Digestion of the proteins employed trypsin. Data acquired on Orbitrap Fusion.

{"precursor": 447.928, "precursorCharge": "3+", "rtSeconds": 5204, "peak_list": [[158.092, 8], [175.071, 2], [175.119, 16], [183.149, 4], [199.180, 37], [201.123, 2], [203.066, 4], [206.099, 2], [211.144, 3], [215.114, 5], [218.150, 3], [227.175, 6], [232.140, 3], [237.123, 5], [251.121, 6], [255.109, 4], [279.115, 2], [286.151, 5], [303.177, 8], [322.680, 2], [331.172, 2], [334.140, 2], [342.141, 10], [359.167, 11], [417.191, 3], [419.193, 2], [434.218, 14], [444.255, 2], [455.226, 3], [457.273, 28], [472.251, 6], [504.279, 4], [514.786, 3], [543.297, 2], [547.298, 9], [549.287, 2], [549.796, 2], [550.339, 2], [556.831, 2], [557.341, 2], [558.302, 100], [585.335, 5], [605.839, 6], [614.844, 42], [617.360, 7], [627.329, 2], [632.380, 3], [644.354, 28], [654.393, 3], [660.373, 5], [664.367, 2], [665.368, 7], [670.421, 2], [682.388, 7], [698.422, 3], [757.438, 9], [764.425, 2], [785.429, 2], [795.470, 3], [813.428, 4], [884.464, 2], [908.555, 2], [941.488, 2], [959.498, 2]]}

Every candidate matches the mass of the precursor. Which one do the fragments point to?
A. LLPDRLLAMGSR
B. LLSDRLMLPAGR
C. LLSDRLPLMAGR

C fits best.

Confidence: 99%
Labelled peaks: 175.119 (y1 +R) | 232.140 (y2 +G) | 303.177 (y3 +A) | 434.218 (y4 +M) | 547.298 (y5 +L) | 644.354 (y6 +P) | 322.680 (y6 2+) | 757.438 (y7 +L) | 457.273 (y8 2+ +R) | 514.786 (y9 2+ +D) | 558.302 (y10 2+ +S) | 614.844 (y11 2+ +L) | 227.175 (b2 +LL) | 585.335 (b5 +SDR) | 698.422 (b6 +L) | 795.470 (b7 +P) | 908.555 (b8 +L) | 158.092 (y1-NH3) | 215.114 (y2-NH3) | 286.151 (y3-NH3) | 417.191 (y4-NH3) | 627.329 (y6-NH3) | 605.839 (y11-H2O 2+) | 199.180 (a2) | 557.341 (a5) | 670.421 (a6) | 175.071 (int(SD-CO)) | 183.149 (int(LP-CO)) | 201.123 (int(LS)) | 203.066 (int(SD)) | 211.144 (int(LP)) | 359.167 (int(SDR)) | 472.251 (int(LSDR))